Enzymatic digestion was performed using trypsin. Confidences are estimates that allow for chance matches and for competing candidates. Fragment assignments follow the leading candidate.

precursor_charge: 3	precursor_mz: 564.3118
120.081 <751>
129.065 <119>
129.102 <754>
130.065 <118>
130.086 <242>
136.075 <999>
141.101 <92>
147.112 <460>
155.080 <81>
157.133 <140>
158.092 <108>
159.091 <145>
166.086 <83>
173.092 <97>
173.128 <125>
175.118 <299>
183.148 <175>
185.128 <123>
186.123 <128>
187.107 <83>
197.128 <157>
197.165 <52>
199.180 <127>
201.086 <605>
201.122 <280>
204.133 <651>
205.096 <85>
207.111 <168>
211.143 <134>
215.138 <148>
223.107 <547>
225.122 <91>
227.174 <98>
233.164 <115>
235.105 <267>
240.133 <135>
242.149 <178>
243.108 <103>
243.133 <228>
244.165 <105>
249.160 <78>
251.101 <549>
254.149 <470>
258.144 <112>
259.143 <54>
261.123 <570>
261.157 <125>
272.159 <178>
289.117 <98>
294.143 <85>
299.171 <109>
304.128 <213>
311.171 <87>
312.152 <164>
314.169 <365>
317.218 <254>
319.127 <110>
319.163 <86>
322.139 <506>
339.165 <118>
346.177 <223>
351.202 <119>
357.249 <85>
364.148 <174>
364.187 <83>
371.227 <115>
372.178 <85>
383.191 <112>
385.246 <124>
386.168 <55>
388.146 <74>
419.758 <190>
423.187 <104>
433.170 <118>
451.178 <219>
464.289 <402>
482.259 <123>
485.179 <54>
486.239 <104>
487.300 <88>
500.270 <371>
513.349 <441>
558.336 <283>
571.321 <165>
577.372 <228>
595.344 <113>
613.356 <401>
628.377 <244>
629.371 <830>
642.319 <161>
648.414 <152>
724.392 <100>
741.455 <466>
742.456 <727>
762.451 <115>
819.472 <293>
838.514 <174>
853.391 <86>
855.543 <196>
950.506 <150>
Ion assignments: 147.112 y1 | 204.133 y2 | 317.218 y3 | 464.289 y4 | 577.372 y5 | 648.414 y6 | 762.451 y7 | 819.472 y8 | 950.506 y9 | 258.144 b2 | 371.227 b3 | 500.270 b4 | 613.356 b5 | 129.102 y1-H2O | 130.086 y1-NH3 | 186.123 y2-H2O | 187.107 y2-NH3 | 240.133 b2-H2O | 482.259 b4-H2O | 595.344 b5-H2O | 724.392 b6-NH3 | 243.108 int. GNA | 299.171 int. NAL | 372.178 int. ELE | 120.081 immonium F
Best hit: KELELQMGNALFIGK
Confidence: 0.99
Modifications: none
Formula: C76H127N19O22S
Calculated monoisotopic mass: 1689.9124 Da
Order not fixed by the main ion series: K1-E2